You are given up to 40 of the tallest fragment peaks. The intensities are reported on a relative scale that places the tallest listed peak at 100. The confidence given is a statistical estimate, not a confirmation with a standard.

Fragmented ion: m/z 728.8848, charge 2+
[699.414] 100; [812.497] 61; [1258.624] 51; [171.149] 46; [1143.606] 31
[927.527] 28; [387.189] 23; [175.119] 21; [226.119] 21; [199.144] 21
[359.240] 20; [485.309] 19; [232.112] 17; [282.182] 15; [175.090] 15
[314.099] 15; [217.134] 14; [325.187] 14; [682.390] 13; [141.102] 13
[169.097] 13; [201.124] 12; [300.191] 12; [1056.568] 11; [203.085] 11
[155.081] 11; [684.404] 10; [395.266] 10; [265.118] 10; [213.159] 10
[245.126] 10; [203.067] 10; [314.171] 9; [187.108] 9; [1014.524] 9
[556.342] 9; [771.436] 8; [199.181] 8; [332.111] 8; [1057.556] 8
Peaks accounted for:
ion	m/z
y1	175.12
y6	699.41
y7	812.50
y8	927.53
y9	1056.57
y10	1143.61
y11	1258.62
b2	199.14
b3	314.17
y2-NH3	245.13
y6-NH3	682.39
a2	171.15
int. LS	201.12
int. DS	203.07
int. DSE-H2O	314.10
int. PLN	325.19
int. DSE	332.11
Rank 1: VVDSEDLPLNLSR
Confidence: near certain, 99%
Elemental formula: C62H105N17O23 | Calculated monoisotopic mass: 1455.7569 Da | Intensity explained: 61% | Bonds covered: 7 of 12 | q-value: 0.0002 | Protein's organism: Madurella mycetomatis | Neutral mass: 1455.755 Da | Peptide ends: one end was not made by the enzyme

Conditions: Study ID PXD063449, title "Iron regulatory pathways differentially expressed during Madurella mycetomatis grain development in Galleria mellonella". The material is from Madurella mycetomatis. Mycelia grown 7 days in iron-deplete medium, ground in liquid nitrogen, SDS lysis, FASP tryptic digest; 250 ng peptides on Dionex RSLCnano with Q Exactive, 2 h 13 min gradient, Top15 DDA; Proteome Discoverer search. Conditions of this sample: strain: MM55; material: mycelia; treatment: iron limitation; time: 7 days; medium: iron-deplete yeast nitrogen base with glucose and glutamine, pH 6.5; extract: SDS lysate, FASP tryptic digest. Protease for the digest: trypsin. Precursors were fragmented using HCD; instrument: Q Exactive.